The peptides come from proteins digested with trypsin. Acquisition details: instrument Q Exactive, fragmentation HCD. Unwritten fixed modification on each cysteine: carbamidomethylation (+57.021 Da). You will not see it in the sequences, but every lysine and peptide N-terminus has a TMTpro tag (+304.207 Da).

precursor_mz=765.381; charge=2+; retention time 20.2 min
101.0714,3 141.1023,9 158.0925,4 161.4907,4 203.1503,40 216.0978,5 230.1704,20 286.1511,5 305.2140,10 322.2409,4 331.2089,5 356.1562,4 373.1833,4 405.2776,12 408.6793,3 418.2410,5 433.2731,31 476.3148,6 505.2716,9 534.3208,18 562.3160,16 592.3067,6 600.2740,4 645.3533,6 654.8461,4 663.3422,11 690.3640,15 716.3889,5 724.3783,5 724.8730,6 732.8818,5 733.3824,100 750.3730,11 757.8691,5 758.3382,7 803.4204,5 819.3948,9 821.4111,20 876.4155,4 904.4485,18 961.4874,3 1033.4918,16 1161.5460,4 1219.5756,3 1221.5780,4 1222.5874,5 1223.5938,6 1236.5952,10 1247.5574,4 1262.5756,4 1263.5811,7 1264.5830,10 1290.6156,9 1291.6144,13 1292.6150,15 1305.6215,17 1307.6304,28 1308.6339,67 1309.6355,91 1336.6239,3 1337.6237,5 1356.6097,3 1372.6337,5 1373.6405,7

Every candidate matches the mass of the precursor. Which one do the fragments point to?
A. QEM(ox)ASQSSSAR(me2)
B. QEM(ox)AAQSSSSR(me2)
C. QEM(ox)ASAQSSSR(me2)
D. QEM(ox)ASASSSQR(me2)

Answer: D
Tally of matched b and y ions: 6 for A, 5 for B, 7 for C and 10 for D.

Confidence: 90%
Labelled peaks:
203.1503: y_1 +R(me2)
331.2089: y_2 +Q
418.2410: y_3 +S
505.2716: y_4 +S
592.3067: y_5 +S
663.3422: y_6 +A
750.3730: y_7 +S
821.4111: y_8 +A
433.2731: b_1 +Q
562.3160: b_2 +E
904.4485: y_9-CH4SO
1033.4918: y_10-CH4SO
645.3533: b_3-CH4SO
716.3889: b_4-CH4SO
803.4204: b_5-CH4SO
961.4874: b_7-CH4SO
405.2776: a_1
534.3208: a_2
733.3824: precursor-CH4SO++
101.0714: immonium Q
305.2140: intact tag